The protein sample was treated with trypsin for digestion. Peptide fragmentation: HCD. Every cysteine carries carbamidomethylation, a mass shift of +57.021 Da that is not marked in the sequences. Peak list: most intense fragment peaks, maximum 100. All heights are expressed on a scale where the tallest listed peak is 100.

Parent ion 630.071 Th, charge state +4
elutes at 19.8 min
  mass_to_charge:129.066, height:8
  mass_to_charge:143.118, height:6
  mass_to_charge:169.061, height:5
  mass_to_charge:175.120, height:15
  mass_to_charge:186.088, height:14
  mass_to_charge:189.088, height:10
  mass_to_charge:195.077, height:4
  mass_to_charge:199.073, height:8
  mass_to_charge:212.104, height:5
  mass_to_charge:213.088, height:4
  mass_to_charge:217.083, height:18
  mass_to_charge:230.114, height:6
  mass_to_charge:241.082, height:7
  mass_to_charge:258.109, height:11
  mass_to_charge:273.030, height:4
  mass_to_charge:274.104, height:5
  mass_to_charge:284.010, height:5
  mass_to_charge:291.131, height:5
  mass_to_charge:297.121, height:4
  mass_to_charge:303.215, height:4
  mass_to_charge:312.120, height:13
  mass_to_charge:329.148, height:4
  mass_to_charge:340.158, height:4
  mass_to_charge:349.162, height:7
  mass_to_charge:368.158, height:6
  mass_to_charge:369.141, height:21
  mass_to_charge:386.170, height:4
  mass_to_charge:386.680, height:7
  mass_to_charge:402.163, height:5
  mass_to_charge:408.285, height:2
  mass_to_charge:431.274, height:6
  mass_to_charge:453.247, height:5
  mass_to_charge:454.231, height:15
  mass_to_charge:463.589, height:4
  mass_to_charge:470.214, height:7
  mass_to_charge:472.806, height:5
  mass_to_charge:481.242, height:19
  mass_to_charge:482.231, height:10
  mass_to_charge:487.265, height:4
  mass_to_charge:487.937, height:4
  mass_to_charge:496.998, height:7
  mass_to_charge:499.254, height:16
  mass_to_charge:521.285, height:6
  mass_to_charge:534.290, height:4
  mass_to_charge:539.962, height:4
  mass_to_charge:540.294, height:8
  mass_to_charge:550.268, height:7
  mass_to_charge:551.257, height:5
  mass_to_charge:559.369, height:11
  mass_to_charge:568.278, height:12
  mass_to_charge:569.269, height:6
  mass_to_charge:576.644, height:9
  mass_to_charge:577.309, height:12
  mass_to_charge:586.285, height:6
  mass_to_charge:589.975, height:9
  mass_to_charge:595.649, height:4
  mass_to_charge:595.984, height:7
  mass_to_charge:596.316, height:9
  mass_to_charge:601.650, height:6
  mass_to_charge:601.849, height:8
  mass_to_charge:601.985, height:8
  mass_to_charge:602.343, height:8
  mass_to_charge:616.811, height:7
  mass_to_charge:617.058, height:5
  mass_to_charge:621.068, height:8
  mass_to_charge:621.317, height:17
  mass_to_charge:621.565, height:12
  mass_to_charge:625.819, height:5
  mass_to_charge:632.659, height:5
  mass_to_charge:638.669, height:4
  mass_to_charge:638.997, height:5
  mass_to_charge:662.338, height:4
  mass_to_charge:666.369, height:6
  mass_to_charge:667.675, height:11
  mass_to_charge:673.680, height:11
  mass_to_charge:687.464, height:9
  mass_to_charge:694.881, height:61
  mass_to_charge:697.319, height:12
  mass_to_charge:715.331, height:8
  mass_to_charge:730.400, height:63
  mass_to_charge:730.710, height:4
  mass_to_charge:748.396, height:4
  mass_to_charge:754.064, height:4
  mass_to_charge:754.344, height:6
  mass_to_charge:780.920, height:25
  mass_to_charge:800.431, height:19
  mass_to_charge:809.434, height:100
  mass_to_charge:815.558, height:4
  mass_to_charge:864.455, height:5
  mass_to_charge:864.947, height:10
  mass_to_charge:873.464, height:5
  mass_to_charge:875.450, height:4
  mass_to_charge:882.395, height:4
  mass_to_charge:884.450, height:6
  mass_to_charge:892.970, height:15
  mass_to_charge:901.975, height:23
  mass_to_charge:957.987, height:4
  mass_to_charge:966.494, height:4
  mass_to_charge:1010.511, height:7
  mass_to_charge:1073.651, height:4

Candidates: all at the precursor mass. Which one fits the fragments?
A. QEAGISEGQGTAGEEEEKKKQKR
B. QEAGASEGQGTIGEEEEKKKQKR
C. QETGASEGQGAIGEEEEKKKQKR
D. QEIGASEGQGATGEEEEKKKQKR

A

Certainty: almost certain
Peak identities:
ion	m/z
internal-AG	129.07
y(1)	175.12
internal-GQ	186.09
internal-SE-CO	189.09
internal-SE-H2O	199.07
internal-SE	217.08
a(2)	230.11
b(2)-NH3	241.08
b(2)	258.11
internal-SEG	274.10
y(2)	303.22
b(3)-NH3	312.12
b(3)	329.15
b(4)-H2O	368.16
b(4)-NH3	369.14
b(4)	386.17
internal-SEGQ	402.16
y(6)^2+	408.29
y(3)	431.27
y(11)^3+	463.59
y(7)^2+	472.81
b(5)-H2O	481.24
b(5)-NH3	482.23
y(12)^3+	487.27
b(5)	499.25
y(14)^3+	539.96
y(4)	559.37
b(6)-H2O	568.28
b(6)	586.29
y(16)^3+	601.65
y(9)^2+	601.85
y(16)^3+ 13C	601.99
parent-NH3^4+	625.82
y(10)^2+	666.37
y(18)^3+	673.68
y(5)	687.46
y(11)^2+	694.88
b(7)-H2O	697.32
b(7)	715.33
y(12)^2+	730.40
y(21)^3+	754.06
b(8)-H2O	754.34
y(13)^2+	780.92
y(14)-H2O^2+	800.43
y(14)^2+	809.43
y(6)	815.56
y(15)-H2O^2+	864.46
y(15)-NH3^2+	864.95
y(15)^2+	873.46
b(9)-H2O	882.40
y(16)-H2O^2+	892.97
y(16)^2+	901.98
y(17)-NH3^2+	957.99
y(17)^2+	966.49
y(8)	1073.65